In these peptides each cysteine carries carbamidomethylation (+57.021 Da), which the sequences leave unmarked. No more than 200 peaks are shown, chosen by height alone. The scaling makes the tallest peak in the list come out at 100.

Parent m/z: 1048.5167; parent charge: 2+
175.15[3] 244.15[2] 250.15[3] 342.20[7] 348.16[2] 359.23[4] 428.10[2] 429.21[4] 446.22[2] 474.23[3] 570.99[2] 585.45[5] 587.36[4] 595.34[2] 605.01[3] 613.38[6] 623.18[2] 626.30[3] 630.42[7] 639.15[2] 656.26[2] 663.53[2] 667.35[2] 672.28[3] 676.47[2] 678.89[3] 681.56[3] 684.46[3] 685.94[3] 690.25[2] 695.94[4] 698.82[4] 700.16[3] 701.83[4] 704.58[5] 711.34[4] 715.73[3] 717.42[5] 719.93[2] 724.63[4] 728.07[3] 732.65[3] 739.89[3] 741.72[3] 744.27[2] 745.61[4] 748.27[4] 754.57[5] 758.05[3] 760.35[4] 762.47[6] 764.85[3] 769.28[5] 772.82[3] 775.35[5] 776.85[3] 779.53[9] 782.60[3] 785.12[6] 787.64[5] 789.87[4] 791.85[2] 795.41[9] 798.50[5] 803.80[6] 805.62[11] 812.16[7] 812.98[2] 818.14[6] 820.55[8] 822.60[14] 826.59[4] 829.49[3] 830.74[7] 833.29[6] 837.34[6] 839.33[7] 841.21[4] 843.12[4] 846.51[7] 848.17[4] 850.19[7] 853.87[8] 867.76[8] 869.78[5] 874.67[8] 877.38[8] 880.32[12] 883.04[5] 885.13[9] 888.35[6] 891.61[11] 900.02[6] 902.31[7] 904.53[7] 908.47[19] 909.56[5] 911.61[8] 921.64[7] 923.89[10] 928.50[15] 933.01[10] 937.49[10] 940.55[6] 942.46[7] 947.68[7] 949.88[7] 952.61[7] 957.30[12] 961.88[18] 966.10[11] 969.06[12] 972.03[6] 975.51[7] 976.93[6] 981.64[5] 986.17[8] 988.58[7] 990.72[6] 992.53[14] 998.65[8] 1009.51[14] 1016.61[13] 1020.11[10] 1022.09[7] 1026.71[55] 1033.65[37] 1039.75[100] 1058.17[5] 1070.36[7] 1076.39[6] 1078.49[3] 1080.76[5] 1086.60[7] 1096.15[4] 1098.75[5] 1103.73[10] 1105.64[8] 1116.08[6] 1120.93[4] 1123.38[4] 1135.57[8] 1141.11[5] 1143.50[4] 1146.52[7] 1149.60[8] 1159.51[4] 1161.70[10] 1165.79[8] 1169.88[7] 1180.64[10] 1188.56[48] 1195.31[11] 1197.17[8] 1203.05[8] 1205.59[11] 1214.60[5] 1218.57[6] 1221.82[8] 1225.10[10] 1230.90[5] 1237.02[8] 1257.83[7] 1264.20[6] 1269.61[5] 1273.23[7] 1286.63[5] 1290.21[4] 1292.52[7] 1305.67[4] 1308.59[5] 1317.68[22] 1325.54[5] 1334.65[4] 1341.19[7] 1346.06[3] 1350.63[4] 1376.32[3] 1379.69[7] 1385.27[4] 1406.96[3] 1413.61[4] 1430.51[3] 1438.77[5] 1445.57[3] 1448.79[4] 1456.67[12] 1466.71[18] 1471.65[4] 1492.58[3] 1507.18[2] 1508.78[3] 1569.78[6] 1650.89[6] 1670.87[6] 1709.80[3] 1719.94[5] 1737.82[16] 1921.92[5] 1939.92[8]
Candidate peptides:
1. GTYSTLREPVTSSSPSSPSR (0.99)
Chemical formula: C87H142N26O34 | Error: +0.3 ppm | Bond coverage: 10 of 19 | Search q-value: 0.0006 | Neutral mass: 2095.019 Da | Order not shown by the fragments: T2-R7, P9-V10, P15-S16, P18-S19
Peak assignments: 1039.75 (p-H2O++), 1188.56 (y12), 1317.68 (y13), 908.47 (b8), 1466.71 (b14), 1737.82 (b17), 992.53 (y10), 1456.67 (y14-NH3), 891.61 (y9 or b8-NH3), 1205.59 (b11), 1020.11 (y19++), 779.53 (b7), 1086.60 (b10-H2O), 988.58 (b9-NH3), 630.42 (y6), 1379.69 (b13), 342.20 (y3-NH3), 1650.89 (b16), 762.47 (b7-NH3), 1569.78 (y15-NH3), 1670.87 (y16-NH3), 1921.92 (b19), 717.42 (y7), 909.56 (b8 M+1), 359.23 (y3), 1448.79 (b14-H2O), 429.21 (y4-NH3), 175.15 (y1), 446.22 (y4), 595.34 (a6), 244.15 (y2-H2O)

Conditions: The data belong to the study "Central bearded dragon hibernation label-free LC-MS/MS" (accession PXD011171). The sample originates from Pogona vitticeps. The sample was digested using trypsin. Source instrument: Orbitrap Fusion Lumos. MS2 resolution: low (0.5 m/z tolerance).